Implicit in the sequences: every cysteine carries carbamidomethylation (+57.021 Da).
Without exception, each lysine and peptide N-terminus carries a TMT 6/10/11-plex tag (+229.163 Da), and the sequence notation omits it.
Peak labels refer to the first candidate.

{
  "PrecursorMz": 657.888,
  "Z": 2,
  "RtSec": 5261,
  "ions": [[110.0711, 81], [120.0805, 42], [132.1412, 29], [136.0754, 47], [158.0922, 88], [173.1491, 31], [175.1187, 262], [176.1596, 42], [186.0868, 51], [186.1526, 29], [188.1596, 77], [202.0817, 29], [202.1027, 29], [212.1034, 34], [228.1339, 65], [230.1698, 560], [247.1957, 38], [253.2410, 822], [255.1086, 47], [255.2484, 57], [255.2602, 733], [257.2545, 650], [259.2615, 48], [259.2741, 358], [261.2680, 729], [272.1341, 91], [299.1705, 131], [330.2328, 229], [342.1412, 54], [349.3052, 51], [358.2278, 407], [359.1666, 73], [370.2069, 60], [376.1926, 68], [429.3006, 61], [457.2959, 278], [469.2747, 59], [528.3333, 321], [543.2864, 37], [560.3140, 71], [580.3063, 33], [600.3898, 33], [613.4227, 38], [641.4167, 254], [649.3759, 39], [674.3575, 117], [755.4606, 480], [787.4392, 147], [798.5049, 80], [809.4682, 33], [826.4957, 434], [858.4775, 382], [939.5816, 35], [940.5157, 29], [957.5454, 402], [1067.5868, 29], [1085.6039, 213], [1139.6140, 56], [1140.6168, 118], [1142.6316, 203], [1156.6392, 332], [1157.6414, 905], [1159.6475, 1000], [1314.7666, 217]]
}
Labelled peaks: 175.12 y1, 376.19 y3, 560.31 y5, 674.36 y6, 787.44 y7, 858.48 y8, 957.55 y9, 358.23 b1, 457.30 b2, 528.33 b3, 641.42 b4, 755.46 b5, 826.50 b6, 939.58 b7, 158.09 y1-NH3, 272.13 y2-NH3, 359.17 y3-NH3, 543.29 y5-NH3, 940.52 y9-NH3, 809.47 b6-NH3, 330.23 a1, 429.30 a2, 613.42 a4, 798.50 a6, 649.38 precursor-NH3++, 1314.77 precursor, 299.17 internal ALN, 370.21 internal ALNA, 230.17 cleaved tag
Putative peptide: QVALNAISNR (prob. 99%)
Elemental formula: C53[13C]4H100N17[15N]O17; Calculated mass: 1313.7618 Da; Explained intensity: 43%; Bond coverage: 8 of 9; From protein: CCDC113/CCDC96 coiled-coil domain-containing protein (MGAL_10B014763, A0A8B6D3W8); Position in protein: 352-361; Protein's organism: Mytilus galloprovincialis; Stretches of unproven order: S8-N9

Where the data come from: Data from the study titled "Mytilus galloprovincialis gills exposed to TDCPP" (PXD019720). Sample: Mytilus galloprovincialis. Gill proteins extracted in urea/thiourea/CHAPS, pooled (4 gills), acetone-precipitated, reduced, alkylated, trypsin-digested, TMT6plex-labelled, high-pH reversed-phase fractionated (8 fractions); nanoLC-MS/MS on an LTQ Orbitrap Elite. Experimental condition: run type: fraction series; material: gills; mixed conditions: control, solvent control (acetone) and TDCPP 10 µg/L at 7 and 28 days; extract: high pH reversed-phase peptide fraction; fraction: fraction 7. The sample was digested using trypsin. The measurements were made on LTQ Orbitrap Elite.